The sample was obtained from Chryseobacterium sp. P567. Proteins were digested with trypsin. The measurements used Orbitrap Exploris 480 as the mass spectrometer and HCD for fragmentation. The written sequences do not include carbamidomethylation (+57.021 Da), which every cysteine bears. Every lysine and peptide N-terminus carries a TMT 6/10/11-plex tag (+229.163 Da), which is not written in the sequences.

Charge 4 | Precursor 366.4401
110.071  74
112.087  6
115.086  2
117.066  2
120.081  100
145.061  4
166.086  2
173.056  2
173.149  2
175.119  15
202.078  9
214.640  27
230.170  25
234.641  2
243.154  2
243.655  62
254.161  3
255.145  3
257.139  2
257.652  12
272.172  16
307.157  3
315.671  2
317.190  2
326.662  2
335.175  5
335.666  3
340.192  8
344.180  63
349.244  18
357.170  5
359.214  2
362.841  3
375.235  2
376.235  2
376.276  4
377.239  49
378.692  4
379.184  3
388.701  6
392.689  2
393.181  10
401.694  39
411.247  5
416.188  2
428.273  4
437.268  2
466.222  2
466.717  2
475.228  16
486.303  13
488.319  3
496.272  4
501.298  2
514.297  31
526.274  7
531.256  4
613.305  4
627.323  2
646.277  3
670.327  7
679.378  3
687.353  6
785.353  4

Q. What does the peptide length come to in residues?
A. 10 amino acid residues.

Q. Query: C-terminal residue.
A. R, that is, arginine.

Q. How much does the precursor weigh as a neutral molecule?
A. Mass (neutral) 1461.731 Da, computed as (m/z − 1.00728) × 4.

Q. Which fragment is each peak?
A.
| m/z | ion |
|---|---|
| 175.119 | y1 +R |
| 272.172 | y2 +P |
| 428.273 | y3 +R |
| 214.640 | y3(2+) |
| 315.671 | y5(2+) +SD |
| 687.353 | y6 +G |
| 344.180 | y6(2+) |
| 401.694 | y7(2+) +N(deam) |
| 475.228 | y8(2+) +F |
| 362.841 | y9(3+) +H |
| 377.239 | b1 +F |
| 514.297 | b2 +H |
| 257.652 | b2(2+) |
| 388.701 | b4(2+) +FN(deam) |
| 254.161 | y2-H2O |
| 255.145 | y2-NH3 |
| 411.247 | y3-NH3 |
| 526.274 | y4-NH3 |
| 613.305 | y5-NH3 |
| 307.157 | y5-NH3(2+) |
| 670.327 | y6-NH3 |
| 335.175 | y6-H2O(2+) |
| 335.666 | y6-NH3(2+) |
| 785.353 | y7-NH3 |
| 392.689 | y7-H2O(2+) |
| 393.181 | y7-NH3(2+) |
| 466.222 | y8-H2O(2+) |
| 466.717 | y8-NH3(2+) |
| 349.244 | a1 |
| 486.303 | a2 |
| 117.066 | int(GS-CO) |
| 145.061 | int(GS) |
| 173.056 | int(N(deam)G) |
| 416.188 | int(GSDR) |
| 110.071 | immonium H |
| 112.087 | immonium R-NH3 |
| 120.081 | immonium F |
| 230.170 | intact tag |

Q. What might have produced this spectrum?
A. FHFN(deam)GSDRPR (prob. 99%)

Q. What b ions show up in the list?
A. b1, b2 and b4.

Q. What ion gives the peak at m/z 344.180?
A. The ion at m/z 344.180 is y6(2+), corresponding to the last 6 residues (GSDRPR), charge 2+.